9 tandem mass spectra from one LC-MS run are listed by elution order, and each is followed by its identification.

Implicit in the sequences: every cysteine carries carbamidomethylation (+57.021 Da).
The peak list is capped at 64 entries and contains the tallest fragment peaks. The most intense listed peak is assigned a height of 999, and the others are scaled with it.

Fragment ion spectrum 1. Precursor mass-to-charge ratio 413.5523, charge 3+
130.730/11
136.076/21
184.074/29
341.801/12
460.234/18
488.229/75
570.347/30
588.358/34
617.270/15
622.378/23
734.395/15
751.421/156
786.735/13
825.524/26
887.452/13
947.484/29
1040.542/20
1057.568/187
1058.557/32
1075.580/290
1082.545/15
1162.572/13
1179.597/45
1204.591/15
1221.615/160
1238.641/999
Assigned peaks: y4 (622.38) | y5 +E (751.42) | y8 +MAE (1082.55) | b4 (488.23) | b5 +E (617.27) | b8 +RRK (1057.57) | y5-NH3 (734.40) | b8-NH3 (1040.54) | a4 (460.23) | p (1238.64) | int. ERRK (570.35) | imm. Y (136.08)
Peptide: RMAEERRKY [99%]
Modified residues: none
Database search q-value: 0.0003

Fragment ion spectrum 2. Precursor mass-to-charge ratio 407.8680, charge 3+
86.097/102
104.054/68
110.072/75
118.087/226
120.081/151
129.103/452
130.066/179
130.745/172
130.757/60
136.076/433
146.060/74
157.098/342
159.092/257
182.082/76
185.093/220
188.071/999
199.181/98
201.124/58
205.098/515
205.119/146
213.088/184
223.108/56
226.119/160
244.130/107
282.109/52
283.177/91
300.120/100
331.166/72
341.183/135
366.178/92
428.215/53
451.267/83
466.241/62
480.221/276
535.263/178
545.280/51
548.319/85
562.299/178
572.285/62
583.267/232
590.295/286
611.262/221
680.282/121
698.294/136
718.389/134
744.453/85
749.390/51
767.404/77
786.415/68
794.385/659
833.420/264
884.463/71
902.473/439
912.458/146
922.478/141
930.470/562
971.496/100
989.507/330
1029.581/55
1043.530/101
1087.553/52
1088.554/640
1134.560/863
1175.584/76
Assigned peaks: y1 +W (205.10) | y7 (794.39) | y8 +K (922.48) | y10 +PD (1134.56) | b2 +SP (185.09) | b3 +D (300.12) | b4 +K (428.22) | b8 (767.40) | b3-H2O (282.11) | b8-H2O (749.39) | a2 (157.10) | int. KPG (283.18) | int. PDK (341.18) | int. PGKGSY (590.30) | imm. Y (136.08) | imm. W (159.09)
Peptide: SPDKPGKGSYW [99%]
Modified residues: none
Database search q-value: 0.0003

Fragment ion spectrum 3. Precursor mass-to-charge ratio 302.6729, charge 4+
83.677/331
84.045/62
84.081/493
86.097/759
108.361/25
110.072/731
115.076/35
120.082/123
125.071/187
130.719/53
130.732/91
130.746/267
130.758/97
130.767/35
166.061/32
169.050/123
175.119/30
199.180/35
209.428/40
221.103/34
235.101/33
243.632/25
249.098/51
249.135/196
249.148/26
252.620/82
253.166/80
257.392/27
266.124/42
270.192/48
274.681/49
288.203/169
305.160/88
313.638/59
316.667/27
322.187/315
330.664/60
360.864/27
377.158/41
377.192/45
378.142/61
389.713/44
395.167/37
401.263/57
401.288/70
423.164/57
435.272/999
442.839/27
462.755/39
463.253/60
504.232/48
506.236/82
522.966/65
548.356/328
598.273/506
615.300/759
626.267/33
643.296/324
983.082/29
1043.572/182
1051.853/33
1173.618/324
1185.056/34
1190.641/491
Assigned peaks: y2 +RF (322.19) | y3 +L (435.27) | y4 +I (548.36) | y4²⁺ (274.68) | b5²⁺ (330.66) | y2-NH3 (305.16) | y7-H2O²⁺ (462.76) | y7-NH3²⁺ (463.25) | b2-NH3 (249.14) | b2-NH3²⁺ (125.07) | b3-NH3 (377.19) | b4-NH3 (506.24) | b5-NH3 (643.30) | int. HQ (266.12) | int. LR (270.19) | int. HQE-H2O (377.16) | int. HQE (395.17) | imm. E-H2O (84.05) | imm. K-NH3 (84.08) | imm. L/I (86.10) | imm. H (110.07) | imm. F (120.08)
Peptide: KHQEHILRF [90%]
Modified residues: none
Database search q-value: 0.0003

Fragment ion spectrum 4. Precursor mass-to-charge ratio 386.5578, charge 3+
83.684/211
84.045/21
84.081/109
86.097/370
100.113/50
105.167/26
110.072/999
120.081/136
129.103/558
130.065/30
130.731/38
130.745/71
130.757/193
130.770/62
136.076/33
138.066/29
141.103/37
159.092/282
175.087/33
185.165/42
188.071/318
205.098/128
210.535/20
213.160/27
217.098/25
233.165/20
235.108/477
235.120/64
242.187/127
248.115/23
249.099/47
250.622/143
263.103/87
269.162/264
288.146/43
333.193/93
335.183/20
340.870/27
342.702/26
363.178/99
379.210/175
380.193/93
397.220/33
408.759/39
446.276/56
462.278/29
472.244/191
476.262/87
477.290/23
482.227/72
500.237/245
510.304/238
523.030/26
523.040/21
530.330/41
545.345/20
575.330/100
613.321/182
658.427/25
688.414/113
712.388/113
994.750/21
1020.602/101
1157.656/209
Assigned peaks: y1 +W (205.10) | y2 +K (333.19) | y3 +L (446.28) | y4 +V (545.35) | y5 +L (658.43) | y8²⁺ +AGH (462.28) | y9 +P (1020.60) | y9³⁺ (340.87) | b2 +HP (235.12) | b4 +AG (363.18) | b5 +H (500.24) | b5²⁺ (250.62) | b6 +L (613.32) | b7 +V (712.39) | b9²⁺ +LK (477.29) | b3-H2O (288.15) | b5-H2O (482.23) | a4 (335.18) | a5 (472.24) | p (1157.66) | int. LV-CO (185.17) | int. LV (213.16) | int. LK (242.19) | int. AGHL (379.21) | int. PAGHL (476.26) | int. PAGHLV (575.33) | imm. K-NH3 (84.08) | imm. L/I (86.10) | imm. H (110.07) | imm. W (159.09)
Peptide: HPAGHLVLKW [99%]
Modified residues: none
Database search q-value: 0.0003

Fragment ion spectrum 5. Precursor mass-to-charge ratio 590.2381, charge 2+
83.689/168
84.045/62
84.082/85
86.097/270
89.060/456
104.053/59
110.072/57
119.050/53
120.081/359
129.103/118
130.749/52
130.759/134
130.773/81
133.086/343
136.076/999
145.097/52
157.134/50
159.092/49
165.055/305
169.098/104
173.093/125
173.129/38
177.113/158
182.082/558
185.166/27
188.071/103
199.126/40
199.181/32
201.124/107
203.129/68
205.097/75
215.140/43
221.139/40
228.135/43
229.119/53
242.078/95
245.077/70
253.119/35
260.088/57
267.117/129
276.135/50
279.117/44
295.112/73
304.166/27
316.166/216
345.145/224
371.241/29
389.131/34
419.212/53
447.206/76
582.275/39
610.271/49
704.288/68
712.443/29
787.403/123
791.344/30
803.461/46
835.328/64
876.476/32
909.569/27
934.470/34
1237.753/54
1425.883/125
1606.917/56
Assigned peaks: y1 +Y (182.08) | y2 +Y (345.15) | y6 (791.34) | b3 +GSD (260.09) | b4 +E (389.13) | b7 +PAF (704.29) | b8 +M (835.33) | b3-H2O (242.08) | int. PAF (316.17) | int. PAFM (447.21) | int. PAFMY (610.27) | imm. E-H2O (84.05) | imm. M (104.05) | imm. F (120.08) | imm. Y (136.08)
Peptide: GSDEPAFMYY [99%]
Modified residues: none
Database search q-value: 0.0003

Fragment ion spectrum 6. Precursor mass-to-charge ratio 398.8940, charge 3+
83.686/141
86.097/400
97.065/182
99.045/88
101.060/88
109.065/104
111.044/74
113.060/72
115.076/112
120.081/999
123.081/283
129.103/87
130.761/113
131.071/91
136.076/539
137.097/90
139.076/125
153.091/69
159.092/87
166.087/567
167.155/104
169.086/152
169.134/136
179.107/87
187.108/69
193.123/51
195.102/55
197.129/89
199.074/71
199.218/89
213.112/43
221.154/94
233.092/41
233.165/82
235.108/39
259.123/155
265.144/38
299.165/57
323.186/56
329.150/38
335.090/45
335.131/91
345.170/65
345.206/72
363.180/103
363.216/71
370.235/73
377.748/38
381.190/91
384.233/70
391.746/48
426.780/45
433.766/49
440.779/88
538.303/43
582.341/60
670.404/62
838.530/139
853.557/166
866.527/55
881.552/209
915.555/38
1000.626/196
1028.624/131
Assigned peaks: y1 +F (166.09) | y2 +Y (329.15) | b2²⁺ +KK (129.10) | b5 +WNL (670.40) | b6²⁺ +P (384.23) | b7 +V (866.53) | b7²⁺ (433.77) | a7 (838.53) | imm. L/I (86.10) | imm. F (120.08) | imm. Y (136.08) | imm. W (159.09)
Peptide: KKWNLPVYF [99%]
Modified residues: none
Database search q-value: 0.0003

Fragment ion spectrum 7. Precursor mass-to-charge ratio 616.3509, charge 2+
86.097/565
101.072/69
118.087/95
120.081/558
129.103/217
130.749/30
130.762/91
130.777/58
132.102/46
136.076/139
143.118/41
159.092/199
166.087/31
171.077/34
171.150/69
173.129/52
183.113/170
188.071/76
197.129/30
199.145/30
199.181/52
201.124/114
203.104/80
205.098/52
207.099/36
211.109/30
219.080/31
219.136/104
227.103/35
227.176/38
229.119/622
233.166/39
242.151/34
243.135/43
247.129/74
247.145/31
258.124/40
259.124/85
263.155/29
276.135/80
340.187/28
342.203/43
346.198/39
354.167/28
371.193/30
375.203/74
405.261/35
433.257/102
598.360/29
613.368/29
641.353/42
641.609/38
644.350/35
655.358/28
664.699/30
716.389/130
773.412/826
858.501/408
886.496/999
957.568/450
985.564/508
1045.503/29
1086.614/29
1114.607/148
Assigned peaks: y1 +V (118.09) | y2 +E (247.13) | y3 +V (346.20) | b3 +RLY (433.26) | b5 +PW (716.39) | b6 +G (773.41) | b7 +I (886.50) | b8 +V (985.56) | b9 +E (1114.61) | y2-H2O (229.12) | a3 (405.26) | a7 (858.50) | a8 (957.57) | a9 (1086.61) | int. IVE (342.20) | imm. L/I (86.10) | imm. Y (136.08) | imm. W (159.09)
Peptide: RLYPWGIVEV [90%]
Modified residues: none

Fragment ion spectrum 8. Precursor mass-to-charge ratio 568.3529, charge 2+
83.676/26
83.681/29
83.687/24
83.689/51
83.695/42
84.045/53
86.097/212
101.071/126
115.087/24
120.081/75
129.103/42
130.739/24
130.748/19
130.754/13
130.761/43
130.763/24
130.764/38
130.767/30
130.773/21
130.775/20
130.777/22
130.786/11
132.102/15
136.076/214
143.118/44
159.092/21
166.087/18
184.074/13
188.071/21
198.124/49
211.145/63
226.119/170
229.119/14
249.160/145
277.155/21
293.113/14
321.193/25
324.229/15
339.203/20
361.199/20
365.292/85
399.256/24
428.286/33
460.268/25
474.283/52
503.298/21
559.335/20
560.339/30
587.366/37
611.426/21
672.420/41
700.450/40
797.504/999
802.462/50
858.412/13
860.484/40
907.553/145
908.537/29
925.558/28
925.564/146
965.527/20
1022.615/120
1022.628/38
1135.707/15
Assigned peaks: y2 +RW (361.20) | y3 +L (474.28) | y4 +I (587.37) | y5 +L (700.45) | y6 +P (797.50) | y6²⁺ (399.26) | y7 +Q (925.56) | y8 +P (1022.62) | b2 +LP (211.15) | b3 +Q (339.20) | y7-NH3 (908.54) | y8-NH3²⁺ (503.30) | b3-H2O (321.19) | p (1135.71) | int. PQ-CO (198.12) | int. PQ (226.12) | int. PLI (324.23) | imm. Q-NH3 (84.05) | imm. L/I (86.10) | imm. Q (101.07) | imm. W (159.09)
Peptide: LPQPLILRW [99%]
Modified residues: none
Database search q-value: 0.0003

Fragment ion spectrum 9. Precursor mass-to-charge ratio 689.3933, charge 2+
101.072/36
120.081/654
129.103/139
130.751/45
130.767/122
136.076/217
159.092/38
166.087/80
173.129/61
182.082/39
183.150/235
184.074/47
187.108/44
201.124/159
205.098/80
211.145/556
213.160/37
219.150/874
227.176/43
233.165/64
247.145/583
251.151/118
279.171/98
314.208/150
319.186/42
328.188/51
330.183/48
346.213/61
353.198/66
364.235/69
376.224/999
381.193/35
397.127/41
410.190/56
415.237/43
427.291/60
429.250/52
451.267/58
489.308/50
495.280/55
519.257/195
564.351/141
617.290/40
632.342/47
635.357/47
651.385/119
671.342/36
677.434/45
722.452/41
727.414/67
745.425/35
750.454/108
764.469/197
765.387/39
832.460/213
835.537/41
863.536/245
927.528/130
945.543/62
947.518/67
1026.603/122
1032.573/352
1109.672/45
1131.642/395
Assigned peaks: y4 (519.26) | y5 +L (632.34) | y6 +L (745.43) | y7 +S (832.46) | y8 +L (945.54) | y9 +S (1032.57) | y10 +V (1131.64) | b2 +FV (247.15) | b3 +V (346.21) | b10 (1109.67) | y6-H2O (727.41) | y8-H2O (927.53) | b4-H2O (415.24) | a2 (219.15) | int. SL-CO (173.13) | int. VS (187.11) | int. SL (201.12) | int. LL (227.18) | int. LH (251.15) | int. LSL (314.21) | int. LLH (364.24) | int. LSLL (427.29) | int. SLLH (451.27) | imm. F (120.08) | imm. Y (136.08)
Peptide: FVVSLSLLHLYS [99%]
Modified residues: none
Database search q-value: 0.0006

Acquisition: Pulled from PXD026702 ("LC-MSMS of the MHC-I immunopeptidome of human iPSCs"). The sample comes from Homo sapiens. There was no protease digestion in this experiment. The instrument was Q Exactive HF.